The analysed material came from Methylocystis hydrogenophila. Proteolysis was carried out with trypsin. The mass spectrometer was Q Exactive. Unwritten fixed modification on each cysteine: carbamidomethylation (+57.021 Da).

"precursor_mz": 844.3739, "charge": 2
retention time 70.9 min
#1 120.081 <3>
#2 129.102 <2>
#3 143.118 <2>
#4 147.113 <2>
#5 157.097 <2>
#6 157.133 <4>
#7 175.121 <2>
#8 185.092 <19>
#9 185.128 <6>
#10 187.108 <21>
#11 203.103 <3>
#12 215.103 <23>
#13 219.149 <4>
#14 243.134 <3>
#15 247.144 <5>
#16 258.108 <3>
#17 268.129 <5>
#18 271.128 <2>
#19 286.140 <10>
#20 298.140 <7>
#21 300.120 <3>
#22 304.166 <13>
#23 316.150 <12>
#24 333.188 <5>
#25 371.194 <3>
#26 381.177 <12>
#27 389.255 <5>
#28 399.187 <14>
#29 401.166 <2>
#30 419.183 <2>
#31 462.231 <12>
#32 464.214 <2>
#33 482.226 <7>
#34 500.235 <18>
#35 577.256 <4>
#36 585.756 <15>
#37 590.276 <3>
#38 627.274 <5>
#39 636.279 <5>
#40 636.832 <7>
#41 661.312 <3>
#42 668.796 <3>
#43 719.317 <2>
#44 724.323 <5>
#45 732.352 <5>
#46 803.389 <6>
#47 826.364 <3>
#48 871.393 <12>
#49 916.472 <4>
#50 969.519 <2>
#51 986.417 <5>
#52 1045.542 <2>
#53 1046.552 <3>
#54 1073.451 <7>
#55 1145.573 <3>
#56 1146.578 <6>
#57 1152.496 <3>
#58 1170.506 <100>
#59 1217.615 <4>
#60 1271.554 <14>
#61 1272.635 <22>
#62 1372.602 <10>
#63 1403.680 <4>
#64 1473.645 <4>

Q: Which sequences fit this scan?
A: DVTTTPSDFFDEGTR
ID confidence: firm, 99%

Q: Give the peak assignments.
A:
120.081  F immonium
157.097  int(PS-CO)
175.121  y(1)
185.092  int(PS)
187.108  a(2)
203.103  int(TT)
215.103  b(2)
268.129  int(TPS-H2O)
286.140  int(TPS)
298.140  b(3)-H2O
300.120  int(PSD)
316.150  b(3)
333.188  y(3)
399.187  b(4)-H2O
401.166  int(TPSD)
462.231  y(4)
500.235  b(5)-H2O
577.256  y(5)
585.756  y(10) 2+
627.274  y(11)-H2O 2+
636.279  y(11) 2+
724.323  y(6)
871.393  y(7)
986.417  y(8)
1073.451  y(9)
1152.496  y(10)-H2O
1170.506  y(10)
1271.554  y(11)
1372.602  y(12)
1473.645  y(13)

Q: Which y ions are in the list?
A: y1, y3, y4, y5, y6, y7, y8, y9, y10, y11, y12 and y13.

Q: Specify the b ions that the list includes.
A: b2 and b3.